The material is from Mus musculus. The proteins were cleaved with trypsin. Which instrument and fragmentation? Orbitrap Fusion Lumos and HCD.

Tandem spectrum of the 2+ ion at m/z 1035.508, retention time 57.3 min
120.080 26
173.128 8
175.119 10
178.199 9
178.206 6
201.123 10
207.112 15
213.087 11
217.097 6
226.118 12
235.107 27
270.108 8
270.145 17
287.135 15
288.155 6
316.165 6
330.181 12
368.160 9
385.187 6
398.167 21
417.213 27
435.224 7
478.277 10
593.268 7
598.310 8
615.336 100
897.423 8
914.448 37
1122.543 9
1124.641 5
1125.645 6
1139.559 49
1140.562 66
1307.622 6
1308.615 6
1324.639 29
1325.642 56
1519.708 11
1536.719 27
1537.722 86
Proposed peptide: FSISVPDGQPQPSDHGVFR
Confidence: firm, 99%
PTMs: none | Calculated mass: 2068.9967 Da | Backbone bonds with an ion: 9 of 18 | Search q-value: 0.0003 | From protein: Cytochrome P450 (Cyp2d22, Q9JKY7) | Location: 467-485
What each peak is: y1 = 175.119; y4 = 478.277; y5 = 615.336; y8 = 914.448; y10 = 1139.559; y12 = 1324.639; y14 = 1536.719; b2 = 235.107; b4 = 435.224; y5-NH3 = 598.310; y8-NH3 = 897.423; y12-NH3 = 1307.622; b2-H2O = 217.097; b3-H2O = 330.181; b4-H2O = 417.213; a2 = 207.112; int SI-CO = 173.128; int SI = 201.123; int PD = 213.087; int QP = 226.118; int PDG = 270.108; int SIS-H2O = 270.145; int SIS = 288.155; int PDGQ = 398.167; int PSDHGV = 593.268; imm F = 120.080; y10 M+1 = 1140.562; y12-NH3 M+1 = 1308.615